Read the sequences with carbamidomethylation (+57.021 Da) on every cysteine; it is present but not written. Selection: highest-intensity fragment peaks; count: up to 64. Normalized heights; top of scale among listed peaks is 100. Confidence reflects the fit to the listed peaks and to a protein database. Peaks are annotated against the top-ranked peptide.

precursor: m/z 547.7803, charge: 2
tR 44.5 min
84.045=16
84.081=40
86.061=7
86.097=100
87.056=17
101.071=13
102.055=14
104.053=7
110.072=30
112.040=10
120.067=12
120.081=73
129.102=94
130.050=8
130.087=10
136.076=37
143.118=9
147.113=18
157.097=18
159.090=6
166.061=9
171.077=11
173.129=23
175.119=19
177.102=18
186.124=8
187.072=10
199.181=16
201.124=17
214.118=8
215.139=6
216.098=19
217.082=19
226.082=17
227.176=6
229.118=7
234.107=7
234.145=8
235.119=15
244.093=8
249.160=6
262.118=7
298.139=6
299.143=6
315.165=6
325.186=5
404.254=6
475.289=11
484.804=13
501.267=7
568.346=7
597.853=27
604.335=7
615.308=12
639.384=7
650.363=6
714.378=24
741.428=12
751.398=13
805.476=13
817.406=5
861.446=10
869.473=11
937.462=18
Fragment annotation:
120.067,y1
234.107,y2
186.124,b2
501.267,b5
615.308,b6
714.378,b7
861.446,b8
102.055,y1-H2O
216.098,y2-H2O
217.082,y2-NH3
84.081,K-NH3 immonium
87.056,N immonium
120.081,F immonium
Top hit: KGTDVNVFNT
Assignment confidence: almost certain
Other possibilities: none
Precursor mass error: +5.2 ppm; Intensity explained: 25%; Backbone bonds with an ion: 6 of 9; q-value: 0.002; From protein: Annexin A1 (ANXA1, P04083); Taxon: Homo sapiens; Neutral mass: 1093.546 Da; Peptide ends: one end was not made by the enzyme; Residues whose order the peaks leave open: K1-G2, T3-V5

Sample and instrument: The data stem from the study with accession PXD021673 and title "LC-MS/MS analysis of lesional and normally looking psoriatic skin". The biological material was derived from Homo sapiens. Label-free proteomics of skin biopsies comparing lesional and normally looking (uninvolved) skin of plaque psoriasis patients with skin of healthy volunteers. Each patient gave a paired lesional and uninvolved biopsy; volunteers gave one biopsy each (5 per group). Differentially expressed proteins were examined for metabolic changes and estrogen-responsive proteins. Conditions of this sample: material: healthy skin; clinical group: healthy volunteer. The protease used was trypsin. Data were collected with HCD fragmentation on Q Exactive.